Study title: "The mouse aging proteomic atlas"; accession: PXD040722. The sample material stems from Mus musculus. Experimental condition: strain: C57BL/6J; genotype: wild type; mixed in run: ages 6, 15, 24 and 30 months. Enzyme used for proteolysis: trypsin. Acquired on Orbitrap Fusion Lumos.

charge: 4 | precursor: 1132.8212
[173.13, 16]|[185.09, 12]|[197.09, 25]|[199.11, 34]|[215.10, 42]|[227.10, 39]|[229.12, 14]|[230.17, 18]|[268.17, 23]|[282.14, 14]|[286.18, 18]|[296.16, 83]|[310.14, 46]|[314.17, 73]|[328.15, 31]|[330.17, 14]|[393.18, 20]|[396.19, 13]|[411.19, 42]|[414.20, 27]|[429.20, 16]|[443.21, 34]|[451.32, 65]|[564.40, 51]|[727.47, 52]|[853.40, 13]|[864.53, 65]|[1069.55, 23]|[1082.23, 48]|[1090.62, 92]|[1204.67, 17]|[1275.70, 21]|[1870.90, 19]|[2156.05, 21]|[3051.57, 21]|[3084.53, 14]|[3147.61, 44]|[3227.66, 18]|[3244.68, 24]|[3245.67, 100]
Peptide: [+42.0106]-ATVEPETTPTTNPPPAEEEK[+304.2071]TESNQEVANPEHYIK[+304.2071], fairly confident
Modifications: acetylation on the N-terminus, a TMTpro tag on K20 and a TMTpro tag on K35
Monoisotopic mass: 4527.2426 Da
Intensity explained: 74%
Bond coverage: 12 of 34
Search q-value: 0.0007
Source protein: Eukaryotic translation initiation factor 4E (Eif4e, P63073)
Position in protein: 2-36
Observed mass: 4527.256 Da
Residues the ladder does not order: A1-T2, P5-N12, P14-V27, P30-E31
Annotation:
[173.13, 16] [?]|[185.09, 12] [?]|[197.09, 25] [b2-H2O]|[199.11, 34] [TP internal]|[215.10, 42] [b2]|[227.10, 39] [EP internal]|[229.12, 14] [VE internal]|[230.17, 18] [?]|[268.17, 23] [?]|[282.14, 14] [?]|[286.18, 18] [a3]|[296.16, 83] [b3-H2O]|[310.14, 46] [PET-H2O internal]|[314.17, 73] [b3]|[328.15, 31] [PET internal]|[330.17, 14] [TVE internal]|[393.18, 20] [?]|[396.19, 13] [?]|[411.19, 42] [?]|[414.20, 27] [PTTN internal]|[429.20, 16] [PETT internal]|[443.21, 34] [b4]|[451.32, 65] [y1]|[564.40, 51] [y2]|[727.47, 52] [y3]|[853.40, 13] [b8-H2O]|[864.53, 65] [y4]|[1069.55, 23] [?]|[1082.23, 48] [y23+++]|[1090.62, 92] [y6]|[1204.67, 17] [y7]|[1275.70, 21] [y8]|[1870.90, 19] [?]|[2156.05, 21] [?]|[3051.57, 21] [?]|[3084.53, 14] [?]|[3147.61, 44] [y22]|[3227.66, 18] [y23-NH3]|[3244.68, 24] [y23]|[3245.67, 100] [?]